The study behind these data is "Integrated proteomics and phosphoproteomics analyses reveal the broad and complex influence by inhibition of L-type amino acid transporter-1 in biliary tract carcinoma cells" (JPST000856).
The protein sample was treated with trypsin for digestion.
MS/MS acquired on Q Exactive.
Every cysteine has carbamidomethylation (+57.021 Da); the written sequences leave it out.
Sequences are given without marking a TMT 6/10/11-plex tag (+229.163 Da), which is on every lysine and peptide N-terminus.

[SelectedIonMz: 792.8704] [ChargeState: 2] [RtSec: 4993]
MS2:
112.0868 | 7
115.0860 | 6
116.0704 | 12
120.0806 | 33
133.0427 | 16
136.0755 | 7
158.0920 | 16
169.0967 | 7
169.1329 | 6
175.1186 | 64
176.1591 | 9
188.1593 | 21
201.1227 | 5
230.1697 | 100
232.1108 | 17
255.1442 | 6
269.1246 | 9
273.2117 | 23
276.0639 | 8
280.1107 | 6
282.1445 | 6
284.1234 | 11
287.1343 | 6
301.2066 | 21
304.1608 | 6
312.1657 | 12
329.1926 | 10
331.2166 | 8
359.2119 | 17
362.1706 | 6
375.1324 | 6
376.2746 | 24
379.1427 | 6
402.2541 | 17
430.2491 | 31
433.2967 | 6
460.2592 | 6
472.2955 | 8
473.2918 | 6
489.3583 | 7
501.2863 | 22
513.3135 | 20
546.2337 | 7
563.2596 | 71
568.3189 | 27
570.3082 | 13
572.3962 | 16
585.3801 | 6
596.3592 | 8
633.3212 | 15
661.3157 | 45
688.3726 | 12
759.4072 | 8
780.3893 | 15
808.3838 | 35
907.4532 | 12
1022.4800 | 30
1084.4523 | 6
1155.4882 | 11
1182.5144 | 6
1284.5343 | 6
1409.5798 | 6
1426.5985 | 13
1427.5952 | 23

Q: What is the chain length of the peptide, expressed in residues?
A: Residues: 11.

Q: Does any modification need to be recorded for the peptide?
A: Yes. Mods: deamidation on N7.

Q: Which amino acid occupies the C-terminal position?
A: R (arginine).

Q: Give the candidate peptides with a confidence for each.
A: AEACFVN(+0.98)CVER (confidence 0.99)

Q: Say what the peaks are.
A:
  175.1186 y1
  304.1608 y2
  563.2596 y4
  1084.4523 y8
  1155.4882 y9
  1284.5343 y10
  301.2066 b1
  430.2491 b2
  501.2863 b3
  661.3157 b4
  808.3838 b5
  907.4532 b6
  1022.4800 b7
  1182.5144 b8
  158.0920 y1-NH3
  287.1343 y2-NH3
  546.2337 y4-NH3
  273.2117 a1
  402.2541 a2
  473.2918 a3
  633.3212 a4
  780.3893 a5
  276.0639 int. N(+0.98)C
  362.1706 int. FVN(+0.98)
  375.1324 int. VN(+0.98)C
  379.1427 int. ACF
  112.0868 imm. R-NH3
  120.0806 imm. F
  133.0427 imm. C(cam)
  230.1697 whole tag

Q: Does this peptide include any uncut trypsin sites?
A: Count: 0.

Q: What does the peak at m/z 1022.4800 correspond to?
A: The m/z 1022.4800 peak is b7, meaning the first 7 residues (AEACFVN), charge 1+.